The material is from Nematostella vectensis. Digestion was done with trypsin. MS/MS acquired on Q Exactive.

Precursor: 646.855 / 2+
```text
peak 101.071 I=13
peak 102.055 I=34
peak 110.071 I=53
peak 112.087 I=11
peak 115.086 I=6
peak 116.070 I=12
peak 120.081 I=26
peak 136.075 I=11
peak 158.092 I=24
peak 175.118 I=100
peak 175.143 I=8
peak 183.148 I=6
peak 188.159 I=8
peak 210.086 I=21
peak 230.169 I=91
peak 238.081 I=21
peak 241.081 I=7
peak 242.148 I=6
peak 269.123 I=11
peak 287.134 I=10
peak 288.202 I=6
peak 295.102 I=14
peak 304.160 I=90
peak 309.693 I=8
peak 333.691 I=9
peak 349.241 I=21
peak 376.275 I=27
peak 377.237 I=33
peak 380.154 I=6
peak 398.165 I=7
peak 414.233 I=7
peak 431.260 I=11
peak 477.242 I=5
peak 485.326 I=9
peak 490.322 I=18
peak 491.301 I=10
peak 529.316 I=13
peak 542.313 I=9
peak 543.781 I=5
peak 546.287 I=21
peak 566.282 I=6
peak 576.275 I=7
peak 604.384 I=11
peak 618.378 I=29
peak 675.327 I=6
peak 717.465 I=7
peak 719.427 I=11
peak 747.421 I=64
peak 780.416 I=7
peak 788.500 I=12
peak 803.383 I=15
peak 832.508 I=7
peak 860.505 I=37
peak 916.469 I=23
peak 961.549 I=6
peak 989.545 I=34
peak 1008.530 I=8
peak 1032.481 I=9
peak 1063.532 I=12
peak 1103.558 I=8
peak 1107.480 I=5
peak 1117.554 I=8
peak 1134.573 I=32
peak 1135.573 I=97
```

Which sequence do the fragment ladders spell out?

Precursor at m/z 646.855 and 2+, hence neutral mass 1291.695 Da.

The y series goes from the C-terminus, and its starting value is water plus a proton (19.018):
y1 175.118: +156.100 = R
y2 304.160: +129.042 = E
y4 546.287: +242.127 = possibly E + L/I
y5 675.327: +129.040 = E
y6 803.383: +128.056 = Q
y7 916.469: +113.086 = L/I
From the final y ion to the full peptide (MH+): 376.23 = F with the terminal +229.16

We read the b series from the N-terminus, starting from a proton (1.007):
b1 377.237: +376.230 = F with the terminal +229.16
b2 490.322: +113.085 = L/I
b3 618.378: +128.056 = Q
b4 747.421: +129.043 = E
b5 860.505: +113.084 = L/I
b6 989.545: +129.040 = E
Last b ion to MH+ minus water: 285.15 = possibly E + R, or V + W

The matched sequence, [TMT6plex]-FLQELEER, has a theoretical mass of 1291.698 Da. The ladders do not distinguish L from I.

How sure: 99%
Assignments: immonium Q at 101.07, immonium E at 102.06, immonium R-NH3 at 112.09, immonium F at 120.08, y1-NH3 at 158.09, y1 at 175.12, cleaved tag at 230.17, internal-LQ at 242.15, y2-NH3 at 287.13, y2 at 304.16, a1 at 349.24, b1 at 377.24, b2 at 490.32, y4 at 546.29, b3 at 618.38, y5 at 675.33, a4 at 719.43, b4 at 747.42, y6 at 803.38, a5 at 832.51, b5 at 860.51, y7 at 916.47, a6 at 961.55, b6 at 989.55